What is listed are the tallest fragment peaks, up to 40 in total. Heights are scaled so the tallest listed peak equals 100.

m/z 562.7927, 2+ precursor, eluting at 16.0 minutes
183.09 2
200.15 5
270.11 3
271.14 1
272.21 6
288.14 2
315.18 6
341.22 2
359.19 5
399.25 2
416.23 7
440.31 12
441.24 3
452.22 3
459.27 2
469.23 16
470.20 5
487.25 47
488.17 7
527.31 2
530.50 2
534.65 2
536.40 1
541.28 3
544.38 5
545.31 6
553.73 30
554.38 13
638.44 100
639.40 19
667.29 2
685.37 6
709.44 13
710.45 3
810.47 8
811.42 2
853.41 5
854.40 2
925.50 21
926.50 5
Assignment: AQDTAPTPAPR [very high]
Chemical formula: C47H77N15O17
Precursor error: +7.7 ppm
Explained intensity: 86%
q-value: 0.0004
Precursor neutral mass: 1123.571 Da
Cleavage: one end was not made by the enzyme
Fragment assignments:
272.21: y2+
440.31: y4+
541.28: y5+
638.44: y6+
709.44: y7+
810.47: y8+
925.50: y9+
200.15: b2+
315.18: b3+
416.23: b4+
487.25: b5+
685.37: b7+
853.41: b9+
183.09: b2-NH3+
469.23: b5-H2O+
667.29: b7-H2O+
553.73: prec-H2O++
441.24: y4+ 13C
488.17: b5+ 13C
639.40: y6+ 13C
710.45: y7+ 13C
811.42: y8+ 13C
854.40: b9+ 13C
926.50: y9+ 13C

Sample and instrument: Conditions of this sample: run type: standard; material: synthetic tryptic peptide pool. Mass spectrometer Orbitrap Fusion ETD, fragmentation CID. The fragment scans are low resolution (about ±0.5 m/z). Source: synthetic peptides.